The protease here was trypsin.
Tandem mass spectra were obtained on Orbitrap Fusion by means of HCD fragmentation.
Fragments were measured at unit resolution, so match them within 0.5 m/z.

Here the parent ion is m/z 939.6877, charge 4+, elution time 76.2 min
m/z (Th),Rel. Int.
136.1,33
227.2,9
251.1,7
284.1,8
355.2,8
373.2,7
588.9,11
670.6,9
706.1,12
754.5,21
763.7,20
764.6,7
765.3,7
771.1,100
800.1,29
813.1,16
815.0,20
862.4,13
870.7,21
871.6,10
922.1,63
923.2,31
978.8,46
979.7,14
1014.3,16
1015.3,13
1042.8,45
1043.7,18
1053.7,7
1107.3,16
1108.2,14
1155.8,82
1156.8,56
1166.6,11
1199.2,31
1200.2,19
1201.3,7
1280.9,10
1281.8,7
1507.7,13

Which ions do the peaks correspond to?
m/z 588.9: y10^2
m/z 706.1: y12^2
m/z 763.7: y13^2
m/z 813.1: y14^2
m/z 870.7: y15^2
m/z 922.1: y16^2
m/z 978.8: y17^2
m/z 1014.3: y18^2
m/z 1042.8: y19^2
m/z 1107.3: y20^2
m/z 1155.8: y21^2
m/z 771.1: y21^3
m/z 1199.2: y22^2
m/z 800.1: y22^3
m/z 1280.9: y23^2
m/z 1053.7: y29^3
m/z 251.1: b2
m/z 1507.7: y13-H2O
m/z 670.6: y11^2 or y18-H2O^3
m/z 754.5: b7-H2O or y13-H2O^2
m/z 136.1: Y immonium

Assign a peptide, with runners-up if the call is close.
#1 YSPYSSSSSSYYSPEGALCDVDAYGTVQLRPLHR (secure, 99%)

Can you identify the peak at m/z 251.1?
The ion observed at m/z 251.1 is b2. It represents the first 2 residues (YS), charge 1+.

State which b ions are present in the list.
b2.

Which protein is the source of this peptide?
Rho GTPase-activating protein 32 (Arhgap32, Q811P8), residues 1653 to 1686.

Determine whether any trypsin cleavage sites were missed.
No.